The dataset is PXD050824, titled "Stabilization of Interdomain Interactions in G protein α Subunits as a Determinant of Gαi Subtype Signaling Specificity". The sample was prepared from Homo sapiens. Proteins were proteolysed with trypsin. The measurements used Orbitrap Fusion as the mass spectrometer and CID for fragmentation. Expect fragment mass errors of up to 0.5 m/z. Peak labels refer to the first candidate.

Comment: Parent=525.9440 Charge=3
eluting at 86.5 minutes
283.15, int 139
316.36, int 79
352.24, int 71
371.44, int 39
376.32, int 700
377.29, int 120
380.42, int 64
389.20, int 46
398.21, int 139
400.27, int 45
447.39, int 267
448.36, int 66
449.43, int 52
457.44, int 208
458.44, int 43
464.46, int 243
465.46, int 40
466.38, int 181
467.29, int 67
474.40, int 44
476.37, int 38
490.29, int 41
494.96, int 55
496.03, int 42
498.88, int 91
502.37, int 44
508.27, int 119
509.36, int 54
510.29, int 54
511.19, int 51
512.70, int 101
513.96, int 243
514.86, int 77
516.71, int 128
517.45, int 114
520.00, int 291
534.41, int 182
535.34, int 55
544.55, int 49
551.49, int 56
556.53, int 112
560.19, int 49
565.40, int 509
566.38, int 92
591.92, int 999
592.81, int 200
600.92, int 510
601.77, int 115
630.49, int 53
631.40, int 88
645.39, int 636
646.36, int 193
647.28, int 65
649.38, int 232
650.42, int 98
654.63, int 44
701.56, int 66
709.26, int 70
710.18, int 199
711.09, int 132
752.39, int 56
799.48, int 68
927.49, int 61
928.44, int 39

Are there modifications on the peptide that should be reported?
Yes. Modification list: a TMT 6/10/11-plex tag on the N-terminus and a TMT 6/10/11-plex tag on K10.

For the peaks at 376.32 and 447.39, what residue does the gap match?
Gap of 71.07 observed, consistent with residue mass 71.04 for alanine (A).

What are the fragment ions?
y1 = 376.32; y1 13C = 377.29; b5++ = 400.27; y2 = 447.39; y2 13C = 448.36; y7-H2O++ = 457.44; b6++ = 464.46; y7++ = 466.38; a2 = 502.37; y3-NH3 = 517.45; prec-H2O+++ = 520.00; y3 = 534.41; y3 13C = 535.34; b8-H2O++ = 556.53; b8++ = 565.40; b9-H2O++ = 591.92; b9++ = 600.92; y4-H2O = 631.40; b3 = 645.39; b3 13C = 646.36; y4 = 649.38; y4 13C = 650.42; b5 = 799.48; b6 = 927.49; b6 13C = 928.44

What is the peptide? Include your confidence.
1. [+229.1629]-NWDPGQDSAK[+229.1629] (prob. 99%)

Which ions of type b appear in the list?
b3, b5, b6, b8 and b9.

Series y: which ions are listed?
y1, y2, y3, y4 and y7.

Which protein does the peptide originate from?
Cell surface hyaluronidase CEMIP2 (CEMIP2, Q9UHN6), residues 122 to 131.